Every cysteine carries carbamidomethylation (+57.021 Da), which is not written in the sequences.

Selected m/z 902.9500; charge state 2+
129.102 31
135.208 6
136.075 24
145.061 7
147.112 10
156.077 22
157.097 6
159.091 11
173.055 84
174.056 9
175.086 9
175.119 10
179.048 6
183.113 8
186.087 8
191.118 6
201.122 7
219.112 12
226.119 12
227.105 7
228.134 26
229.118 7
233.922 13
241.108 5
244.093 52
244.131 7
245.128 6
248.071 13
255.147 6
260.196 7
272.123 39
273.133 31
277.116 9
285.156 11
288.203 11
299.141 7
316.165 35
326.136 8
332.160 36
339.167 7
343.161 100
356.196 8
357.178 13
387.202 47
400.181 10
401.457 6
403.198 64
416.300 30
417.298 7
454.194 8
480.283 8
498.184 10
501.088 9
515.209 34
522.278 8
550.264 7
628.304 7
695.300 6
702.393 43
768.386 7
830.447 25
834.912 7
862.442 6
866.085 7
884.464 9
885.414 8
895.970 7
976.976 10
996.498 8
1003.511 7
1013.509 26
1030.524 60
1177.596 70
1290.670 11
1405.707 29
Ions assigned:
y1-H2O: 129.102
a1: 145.061
y1: 147.112
b1: 173.055
b1 iso1: 174.056
a2: 244.131
y2: 260.196
b2: 272.123
int VQD: 343.161
int QDL: 357.178
b3: 400.181
y3: 416.300
b4-NH3: 498.184
b4: 515.209
y6: 702.393
y7: 830.447
y8-NH3: 884.464
y9-NH3: 1013.509
y9: 1030.524
y10: 1177.596
y11: 1290.670
y12: 1405.707
Top hit: (carb)-EVQDLFEAQGNDRLK
Chance of being right: 90%
PTMs: carbamylation on the N-terminus
Molecular formula: C76H121N23O28
Precursor mass error: +5.7 ppm
Backbone bonds with an ion: 11 of 14
Protein match: Protein unc-45 homolog A (UNC45A, Q9H3U1)
Organism: Homo sapiens
Observed mass: 1803.885 Da
Order not fixed by the main ion series: E7-A8, G10-D12

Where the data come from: The biological material was derived from Homo sapiens. The sample: material: lung tissue; clinical group: adjacent non-tumor lung; method: label-free LC-MS/MS, Q Exactive, basic reversed-phase fractionation; fraction: bRPLC fraction 08. The proteins were cleaved with trypsin. Fragmentation technique: HCD.